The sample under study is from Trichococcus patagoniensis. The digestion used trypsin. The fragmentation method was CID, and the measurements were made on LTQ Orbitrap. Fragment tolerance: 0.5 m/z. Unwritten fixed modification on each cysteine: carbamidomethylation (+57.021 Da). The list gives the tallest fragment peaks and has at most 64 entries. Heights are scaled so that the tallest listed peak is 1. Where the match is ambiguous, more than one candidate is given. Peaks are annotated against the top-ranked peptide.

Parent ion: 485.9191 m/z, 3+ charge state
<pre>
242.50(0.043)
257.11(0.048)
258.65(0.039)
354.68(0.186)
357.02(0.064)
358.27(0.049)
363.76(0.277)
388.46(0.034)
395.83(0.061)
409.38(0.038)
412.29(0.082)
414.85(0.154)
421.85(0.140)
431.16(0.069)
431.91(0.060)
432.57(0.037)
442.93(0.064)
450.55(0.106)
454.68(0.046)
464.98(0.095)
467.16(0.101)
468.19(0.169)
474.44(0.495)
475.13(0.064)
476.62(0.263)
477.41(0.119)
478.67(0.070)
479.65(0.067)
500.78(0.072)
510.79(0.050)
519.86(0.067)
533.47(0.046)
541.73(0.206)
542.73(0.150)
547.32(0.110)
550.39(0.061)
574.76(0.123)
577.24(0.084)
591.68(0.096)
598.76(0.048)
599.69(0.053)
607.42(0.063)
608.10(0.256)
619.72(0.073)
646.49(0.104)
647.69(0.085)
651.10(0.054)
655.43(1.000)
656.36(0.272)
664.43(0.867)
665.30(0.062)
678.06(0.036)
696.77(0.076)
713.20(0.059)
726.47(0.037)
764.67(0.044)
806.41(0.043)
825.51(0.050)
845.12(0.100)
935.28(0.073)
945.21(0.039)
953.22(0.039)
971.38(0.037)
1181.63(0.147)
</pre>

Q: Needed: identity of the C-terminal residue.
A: That is lysine (K).

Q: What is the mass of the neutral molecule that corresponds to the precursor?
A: Evaluating 3 × (m/z − 1.00728) gives 1454.735 Da.

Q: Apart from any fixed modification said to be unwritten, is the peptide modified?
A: No, none to report.

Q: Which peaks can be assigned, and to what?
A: y6+ 726.47 | y6++ 363.76 | y9++ +EED 550.39 | y10++ +D 608.10 | y11++ +L 664.43 | b10+ 1181.63 | b10++ 591.68 | b11++ +K 655.43 | y6-H2O++ 354.68 | y7-H2O++ 412.29 | b4-H2O+ 468.19 | b11-H2O++ 646.49

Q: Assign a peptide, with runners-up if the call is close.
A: KLDEEDNTHVKK
P(correct): 99%
Competing matches: n/a

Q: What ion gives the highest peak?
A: That's b11++ at m/z 655.43, in other words the first 11 residues (KLDEEDNTHVK), charge 2+.

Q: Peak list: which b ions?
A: b10 and b11.

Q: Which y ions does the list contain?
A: y6, y9, y10 and y11.

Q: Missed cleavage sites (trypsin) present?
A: 2 missed, following K1 and K11.